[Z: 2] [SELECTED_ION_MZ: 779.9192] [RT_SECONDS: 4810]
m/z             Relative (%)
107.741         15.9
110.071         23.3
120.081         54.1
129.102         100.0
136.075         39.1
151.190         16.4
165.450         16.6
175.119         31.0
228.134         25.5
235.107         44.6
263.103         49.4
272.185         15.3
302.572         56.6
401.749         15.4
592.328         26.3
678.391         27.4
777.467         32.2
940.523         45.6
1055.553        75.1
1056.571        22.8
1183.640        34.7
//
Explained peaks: {"120.081": "immonium F", "136.075": "immonium Y", "175.119": "y1+", "235.107": "a2+", "263.103": "b2+", "592.328": "y10++", "678.391": "y6+", "777.467": "y7+", "940.523": "y8+", "1055.553": "y9+", "1183.640": "y10+"}
Candidate sequences:
- DFLKDYVFLSVGR: very strong
Modifications: none | Elemental formula: C74H111N17O20 | Error: +3.0 ppm | Matched intensity: 60% | Bond coverage: 7 of 12 | Protein: ATP-dependent RNA helicase DED1 (ASPBRDRAFT_127254, A0A1L9UHY0) | Organism: Aspergillus brasiliensis

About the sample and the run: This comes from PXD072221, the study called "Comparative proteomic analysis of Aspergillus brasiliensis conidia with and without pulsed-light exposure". The biological source of the sample is Aspergillus brasiliensis CBS 101740. The sample: strain: CBS 101740; material: conidia; treatment: untreated control; dose: 0 J/cm2. Protease used: trypsin. Data were collected on Q Exactive HF.